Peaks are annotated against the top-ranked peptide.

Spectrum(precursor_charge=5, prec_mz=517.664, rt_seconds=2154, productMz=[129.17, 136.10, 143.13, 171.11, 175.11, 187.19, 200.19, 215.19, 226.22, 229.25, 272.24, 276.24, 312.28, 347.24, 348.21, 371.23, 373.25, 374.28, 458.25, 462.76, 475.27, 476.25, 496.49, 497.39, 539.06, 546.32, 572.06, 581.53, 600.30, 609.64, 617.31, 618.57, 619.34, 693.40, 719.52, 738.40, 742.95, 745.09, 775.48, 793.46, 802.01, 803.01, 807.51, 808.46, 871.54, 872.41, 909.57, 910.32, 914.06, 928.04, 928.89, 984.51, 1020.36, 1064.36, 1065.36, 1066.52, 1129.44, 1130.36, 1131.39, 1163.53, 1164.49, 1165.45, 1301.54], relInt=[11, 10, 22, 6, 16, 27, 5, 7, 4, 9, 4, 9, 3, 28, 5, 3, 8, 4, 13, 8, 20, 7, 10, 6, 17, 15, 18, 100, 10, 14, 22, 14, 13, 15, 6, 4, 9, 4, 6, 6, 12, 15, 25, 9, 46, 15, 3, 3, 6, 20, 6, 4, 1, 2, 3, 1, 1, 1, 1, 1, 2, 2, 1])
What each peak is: 175.11 -> y1 +R, 276.24 -> y2 +T, 347.24 -> y3 +A, 475.27 -> y4 +Q, 546.32 -> y5 +A, 617.31 -> y6 +A, 693.40 -> b11 2+, 742.95 -> b12 2+ +V, 807.51 -> b13 2+ +E, 871.54 -> b14 2+ +Q, 581.53 -> b14 3+, 928.04 -> b15 2+ +I, 984.51 -> b16 2+ +L, 458.25 -> y4-NH3, 600.30 -> y11 2+ or y6-NH3, 476.25 -> y4 isotope
Ranked matches:
1. TM[+15.9949]QRDDVTREHVEQILAAQATR	firm
Explained intensity: 52% | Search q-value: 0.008 | Measured neutral mass: 2583.284 Da | Stretches of unproven order: T1-H11

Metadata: The proteins had been digested by trypsin. Tandem mass spectra were obtained on Orbitrap Fusion by means of HCD fragmentation. Fragments were measured at unit resolution, so match them within 0.5 m/z.